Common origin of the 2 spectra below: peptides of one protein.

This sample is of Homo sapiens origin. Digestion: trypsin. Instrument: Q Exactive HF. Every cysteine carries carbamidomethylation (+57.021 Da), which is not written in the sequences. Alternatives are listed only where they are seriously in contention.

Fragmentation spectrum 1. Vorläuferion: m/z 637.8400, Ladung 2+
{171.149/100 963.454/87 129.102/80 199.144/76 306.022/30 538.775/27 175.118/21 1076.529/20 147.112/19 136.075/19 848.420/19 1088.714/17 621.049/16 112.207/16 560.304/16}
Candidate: VVIDCKQVGEK 0.99
Annotated peaks: 129.10 (y1-H2O); 147.11 (y1); 171.15 (a2); 199.14 (b2); 538.78 (y9^2); 560.30 (y5); 848.42 (y7); 963.45 (y8); 1076.53 (y9)

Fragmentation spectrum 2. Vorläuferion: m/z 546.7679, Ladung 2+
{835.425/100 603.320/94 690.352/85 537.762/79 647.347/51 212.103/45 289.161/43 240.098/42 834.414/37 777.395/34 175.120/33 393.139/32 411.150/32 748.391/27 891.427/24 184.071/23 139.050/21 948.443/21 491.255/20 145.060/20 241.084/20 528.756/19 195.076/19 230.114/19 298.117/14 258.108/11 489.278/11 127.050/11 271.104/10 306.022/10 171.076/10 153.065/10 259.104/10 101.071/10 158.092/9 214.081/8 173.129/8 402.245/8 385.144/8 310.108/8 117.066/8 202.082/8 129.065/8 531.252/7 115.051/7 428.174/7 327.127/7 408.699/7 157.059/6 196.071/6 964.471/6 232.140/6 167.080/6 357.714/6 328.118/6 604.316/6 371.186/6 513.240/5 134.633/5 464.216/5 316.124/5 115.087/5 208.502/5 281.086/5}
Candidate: QESTVGGGTTR 0.99
Annotated peaks: 101.07 (a1); 158.09 (y1-NH3); 175.12 (y1); 230.11 (a2); 240.10 (b2-H2O); 241.08 (b2-NH3); 258.11 (b2); 327.13 (b3-H2O); 328.12 (b3-NH3); 428.17 (b4-H2O); 491.26 (y5); 531.25 (y6-NH3); 537.76 (p-H2O^2); 647.35 (y7); 748.39 (y8); 835.43 (y9); 964.47 (y10)

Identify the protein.
Collagen alpha-1(XIV) chain (COL14A1, Q05707).